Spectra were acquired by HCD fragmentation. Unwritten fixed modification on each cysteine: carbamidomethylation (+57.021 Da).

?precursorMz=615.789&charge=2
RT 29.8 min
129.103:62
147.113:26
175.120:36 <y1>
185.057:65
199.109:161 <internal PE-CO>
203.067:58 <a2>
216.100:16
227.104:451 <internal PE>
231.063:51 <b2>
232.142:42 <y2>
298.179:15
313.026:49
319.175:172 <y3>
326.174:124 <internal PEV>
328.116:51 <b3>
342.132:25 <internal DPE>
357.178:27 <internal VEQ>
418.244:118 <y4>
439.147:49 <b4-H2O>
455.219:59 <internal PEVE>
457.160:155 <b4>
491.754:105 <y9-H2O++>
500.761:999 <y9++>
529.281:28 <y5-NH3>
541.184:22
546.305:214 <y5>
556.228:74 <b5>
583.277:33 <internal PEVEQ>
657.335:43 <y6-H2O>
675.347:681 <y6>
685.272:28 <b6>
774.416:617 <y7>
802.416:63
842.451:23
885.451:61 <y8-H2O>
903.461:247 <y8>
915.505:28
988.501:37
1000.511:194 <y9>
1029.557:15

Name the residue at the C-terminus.
Residue: arginine (R).

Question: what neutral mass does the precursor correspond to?
Take the m/z, subtract 1.00728, multiply what remains by 2, and you get 1229.563 Da.

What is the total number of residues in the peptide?
The peptide has 11 residues.

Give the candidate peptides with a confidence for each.
* DDPEVEQVSGR, very strong

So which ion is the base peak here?
m/z 500.761 represents y9++, namely the last 9 residues (PEVEQVSGR), charge 2+.

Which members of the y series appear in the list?
y1, y2, y3, y4, y5, y6, y7, y8 and y9.

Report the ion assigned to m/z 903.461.
For m/z 903.461, the assignment is y8: the last 8 residues (EVEQVSGR), charge 1+.

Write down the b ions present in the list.
b2, b3, b4, b5 and b6.